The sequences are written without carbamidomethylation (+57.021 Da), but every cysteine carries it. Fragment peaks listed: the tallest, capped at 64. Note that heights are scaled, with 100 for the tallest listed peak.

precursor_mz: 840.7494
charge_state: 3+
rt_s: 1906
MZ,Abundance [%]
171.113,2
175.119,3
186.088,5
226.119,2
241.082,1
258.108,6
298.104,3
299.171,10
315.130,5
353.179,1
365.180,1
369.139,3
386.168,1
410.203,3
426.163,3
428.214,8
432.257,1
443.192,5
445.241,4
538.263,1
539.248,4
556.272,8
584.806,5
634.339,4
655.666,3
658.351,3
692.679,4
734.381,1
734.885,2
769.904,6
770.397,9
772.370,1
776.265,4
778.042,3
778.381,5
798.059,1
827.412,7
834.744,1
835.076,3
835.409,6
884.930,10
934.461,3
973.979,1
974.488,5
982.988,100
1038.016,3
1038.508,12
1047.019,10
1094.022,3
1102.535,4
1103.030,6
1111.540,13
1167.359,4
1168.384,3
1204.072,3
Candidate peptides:
* IGQEQPVDDAAEVPQREPEKER (99%)
Molecular formula: C105H170N32O40 | Precursor error: +0.5 ppm | Backbone bonds with an ion: 15 of 21 | From protein: Protein OS-9 (OS9, Q13438) | Position in protein: 383-404 | Protein's organism: Homo sapiens | Neutral mass: 2519.226 Da | Residues whose order the peaks leave open: A11-E12, P14-E17, P18-E19, K20-E21
Peak identities:
982.988: y17^2
1111.540: y19^2
1038.508: y18-NH3^2
299.171: b3
1047.019: y18^2
884.930: y15^2
428.214: b4
556.272: b5
827.412: y14^2
769.904: y13^2
1103.030: y19-NH3^2
835.409: prec-NH3^3+i
258.108: QE internal
315.130: GQE internal
584.806: y9^2
186.088: GQ internal
634.339: y10^2
539.248: b5-NH3
1102.535: y19-H2O^2
1204.072: y21^2
175.119: y1
1038.016: y18-H2O^2
410.203: b4-H2O
658.351: y5
934.461: y16^2
835.076: prec-NH3^3
226.119: QP internal
171.113: b2
834.744: prec-H2O^3
734.381: y12^2
386.168: QEQ internal
973.979: y17-H2O^2
538.263: b5-H2O
432.257: y3

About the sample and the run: Source organism: Homo sapiens. Fragmentation method: HCD.